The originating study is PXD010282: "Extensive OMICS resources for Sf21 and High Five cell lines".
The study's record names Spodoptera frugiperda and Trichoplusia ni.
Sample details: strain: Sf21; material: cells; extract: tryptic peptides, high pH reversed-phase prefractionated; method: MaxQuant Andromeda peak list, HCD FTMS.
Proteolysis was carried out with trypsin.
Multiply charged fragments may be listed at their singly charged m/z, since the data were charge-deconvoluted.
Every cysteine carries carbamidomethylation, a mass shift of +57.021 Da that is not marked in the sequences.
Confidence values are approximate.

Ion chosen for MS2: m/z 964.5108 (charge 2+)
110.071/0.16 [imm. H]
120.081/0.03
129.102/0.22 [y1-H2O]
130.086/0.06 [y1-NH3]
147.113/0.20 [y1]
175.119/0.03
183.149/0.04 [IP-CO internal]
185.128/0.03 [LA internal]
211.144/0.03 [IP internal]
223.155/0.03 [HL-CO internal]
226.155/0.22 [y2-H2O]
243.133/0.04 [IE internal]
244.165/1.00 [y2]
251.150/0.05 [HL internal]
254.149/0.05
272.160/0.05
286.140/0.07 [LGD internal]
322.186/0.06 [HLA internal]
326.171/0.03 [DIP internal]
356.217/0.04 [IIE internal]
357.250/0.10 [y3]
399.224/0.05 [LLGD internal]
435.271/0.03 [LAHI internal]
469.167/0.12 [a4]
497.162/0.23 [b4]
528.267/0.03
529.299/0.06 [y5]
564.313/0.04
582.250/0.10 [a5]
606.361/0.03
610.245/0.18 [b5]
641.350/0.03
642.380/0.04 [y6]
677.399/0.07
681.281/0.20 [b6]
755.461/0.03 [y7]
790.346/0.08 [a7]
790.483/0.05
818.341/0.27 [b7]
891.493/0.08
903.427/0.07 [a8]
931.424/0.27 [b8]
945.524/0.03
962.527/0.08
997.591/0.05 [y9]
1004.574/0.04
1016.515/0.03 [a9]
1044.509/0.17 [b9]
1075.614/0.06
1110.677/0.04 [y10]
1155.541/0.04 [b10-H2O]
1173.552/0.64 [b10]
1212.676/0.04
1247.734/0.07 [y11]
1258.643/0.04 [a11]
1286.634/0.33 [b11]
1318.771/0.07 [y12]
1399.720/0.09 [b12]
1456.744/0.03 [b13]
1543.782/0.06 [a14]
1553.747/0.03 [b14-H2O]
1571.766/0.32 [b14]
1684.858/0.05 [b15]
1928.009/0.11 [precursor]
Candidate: DEDHLAHIIELLGDIPK
Certainty: 99%
PTMs: none | Formula: C86H138N22O28 | Calculated monoisotopic mass: 1927.0051 Da | Precursor error: +1.0 ppm | Matched intensity: 90% | Bond coverage: 13 of 16 | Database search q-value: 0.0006 | Observed mass: 1927.007 Da